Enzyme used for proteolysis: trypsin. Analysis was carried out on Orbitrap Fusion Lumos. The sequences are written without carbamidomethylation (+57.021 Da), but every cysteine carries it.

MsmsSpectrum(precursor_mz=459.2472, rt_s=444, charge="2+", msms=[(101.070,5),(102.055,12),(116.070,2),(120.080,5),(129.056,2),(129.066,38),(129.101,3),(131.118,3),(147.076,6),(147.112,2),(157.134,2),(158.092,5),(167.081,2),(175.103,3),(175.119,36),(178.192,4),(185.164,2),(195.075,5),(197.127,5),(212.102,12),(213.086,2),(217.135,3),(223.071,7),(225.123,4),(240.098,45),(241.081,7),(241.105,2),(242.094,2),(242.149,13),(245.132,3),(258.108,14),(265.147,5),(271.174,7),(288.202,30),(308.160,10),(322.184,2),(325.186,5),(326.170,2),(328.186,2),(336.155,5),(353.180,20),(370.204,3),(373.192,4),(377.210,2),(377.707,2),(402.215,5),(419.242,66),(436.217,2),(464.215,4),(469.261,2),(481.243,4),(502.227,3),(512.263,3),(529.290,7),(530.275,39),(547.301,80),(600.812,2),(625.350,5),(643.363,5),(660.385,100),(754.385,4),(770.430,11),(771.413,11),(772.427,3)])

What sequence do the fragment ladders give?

The neutral mass is 916.480 Da for the 2+ precursor at m/z 459.2472.

The y ladder begins at 19.018 (water plus a proton) and is read from the C-terminus:
y1 175.119: +156.101 = R
y2 288.202: +113.083 = L/I
y3 419.242: +131.040 = M
y4 547.301: +128.059 = Q
y5 660.385: +113.084 = L/I
From the last y ion up to MH+: 257.10 = a mass that would fit A + W, or C(+57.02) + P, or E + Q

These steps get as far as [257.10]LQMLR, leaving the gaps open. Read L as L or I.

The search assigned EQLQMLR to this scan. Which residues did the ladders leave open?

EQ accounts for the 257.10 gap (calc. 257.101).
Calculated mass 916.480 Da; observed 916.480 Da.

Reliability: almost certain
Assignments:
- 175.12: y1
- 288.20: y2
- 419.24: y3
- 547.30: y4
- 660.39: y5
- 258.11: b2
- 158.09: y1-NH3
- 271.17: y2-NH3
- 402.22: y3-NH3
- 529.29: y4-H2O
- 530.28: y4-NH3
- 643.36: y5-NH3
- 322.18: y5-NH3^2+
- 771.41: y6-NH3
- 240.10: b2-H2O
- 241.08: b2-NH3
- 353.18: b3-H2O
- 481.24: b4-H2O
- 102.06: a1
- 217.14: int(ML-CO)
- 242.15: int(QL)
- 245.13: int(ML)
- 373.19: int(LQM)
- 101.07: imm. Q